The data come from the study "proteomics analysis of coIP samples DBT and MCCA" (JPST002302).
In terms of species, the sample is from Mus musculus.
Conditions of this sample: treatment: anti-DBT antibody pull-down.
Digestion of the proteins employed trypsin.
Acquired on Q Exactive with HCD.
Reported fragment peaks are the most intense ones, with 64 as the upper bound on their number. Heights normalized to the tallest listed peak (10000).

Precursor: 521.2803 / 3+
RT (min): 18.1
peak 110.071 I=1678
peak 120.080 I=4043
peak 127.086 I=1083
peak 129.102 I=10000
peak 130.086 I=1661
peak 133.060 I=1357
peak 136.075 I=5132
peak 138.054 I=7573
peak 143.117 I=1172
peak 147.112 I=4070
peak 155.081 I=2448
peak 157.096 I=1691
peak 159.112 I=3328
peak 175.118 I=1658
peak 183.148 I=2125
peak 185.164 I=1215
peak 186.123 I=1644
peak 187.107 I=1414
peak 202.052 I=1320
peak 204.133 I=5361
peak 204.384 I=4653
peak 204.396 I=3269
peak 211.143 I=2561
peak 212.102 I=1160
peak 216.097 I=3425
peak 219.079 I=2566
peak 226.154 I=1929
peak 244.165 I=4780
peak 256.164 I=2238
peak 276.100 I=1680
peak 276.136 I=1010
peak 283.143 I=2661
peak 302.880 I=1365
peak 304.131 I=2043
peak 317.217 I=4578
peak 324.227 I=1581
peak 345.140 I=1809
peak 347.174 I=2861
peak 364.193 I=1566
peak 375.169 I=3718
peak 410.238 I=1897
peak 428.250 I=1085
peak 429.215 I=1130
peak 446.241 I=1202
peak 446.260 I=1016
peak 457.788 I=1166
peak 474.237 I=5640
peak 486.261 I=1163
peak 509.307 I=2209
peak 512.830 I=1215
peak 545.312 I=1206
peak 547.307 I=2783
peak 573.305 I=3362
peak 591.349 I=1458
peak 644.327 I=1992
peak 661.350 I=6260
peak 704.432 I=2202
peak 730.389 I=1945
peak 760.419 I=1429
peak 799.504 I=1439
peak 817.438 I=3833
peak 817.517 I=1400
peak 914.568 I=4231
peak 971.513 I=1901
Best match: AM[Oxidation]GVVVATGVNTEIGK (prob. 99%)
Mass error: +0.6 ppm
Explained intensity: 54%
Cleavages seen: 13 of 15
From protein: Sarcoplasmic/endoplasmic reticulum calcium ATPase 2 (Atp2a2, O55143)
Position in protein: 219-234
Marked peaks: 147.112 y1 | 204.133 y2 | 317.217 y3 | 159.112 y3^2 | 446.260 y4 | 547.307 y5 | 661.350 y6 | 760.419 y7 | 817.438 y8 | 219.079 b2 | 276.100 b3 | 375.169 b4 | 474.237 b5 | 573.305 b6 | 129.102 y1-H2O | 130.086 y1-NH3 | 186.123 y2-H2O | 187.107 y2-NH3 | 428.250 y4-H2O | 644.327 y6-NH3 | 971.513 y10-H2O | 486.261 y10-H2O^2 | 155.081 b2-CH4SO | 212.102 b3-CH4SO | 410.238 b5-CH4SO | 509.307 b6-CH4SO | 347.174 a4 | 446.241 a5 | 545.312 a6 | 256.164 int(GVV) | 304.131 int(M[Oxidation]GV) | 345.140 int(NTE)